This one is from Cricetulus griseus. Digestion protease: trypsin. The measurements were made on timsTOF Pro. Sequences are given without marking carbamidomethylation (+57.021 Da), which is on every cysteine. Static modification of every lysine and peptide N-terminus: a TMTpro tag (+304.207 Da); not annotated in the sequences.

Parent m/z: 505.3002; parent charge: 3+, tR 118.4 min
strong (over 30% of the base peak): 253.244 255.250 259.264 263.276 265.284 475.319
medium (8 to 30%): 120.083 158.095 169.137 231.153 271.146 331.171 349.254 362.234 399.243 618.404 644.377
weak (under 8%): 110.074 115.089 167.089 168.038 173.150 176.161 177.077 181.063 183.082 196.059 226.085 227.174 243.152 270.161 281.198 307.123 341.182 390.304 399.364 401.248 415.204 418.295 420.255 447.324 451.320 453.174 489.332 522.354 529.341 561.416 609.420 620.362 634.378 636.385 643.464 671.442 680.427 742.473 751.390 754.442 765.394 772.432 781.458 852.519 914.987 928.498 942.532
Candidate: IGPVAQDLLQR
Confidence: 90%
Modifications: only the fixed ones
Monoisotopic mass: 1512.8949 Da
Intensity explained: 16%
Bond coverage: 7 of 10
Neutral mass: 1512.879 Da
Fragment ions:
y(1)-NH3: 158.095
a(1): 390.304
y(3)-NH3: 399.243
b(1): 418.295
a(2): 447.324
b(2): 475.319
y(4): 529.341
y(5): 644.377
b(4): 671.442
b(5): 742.473
y(6): 772.432
b(6)-H2O: 852.519
y(8): 942.532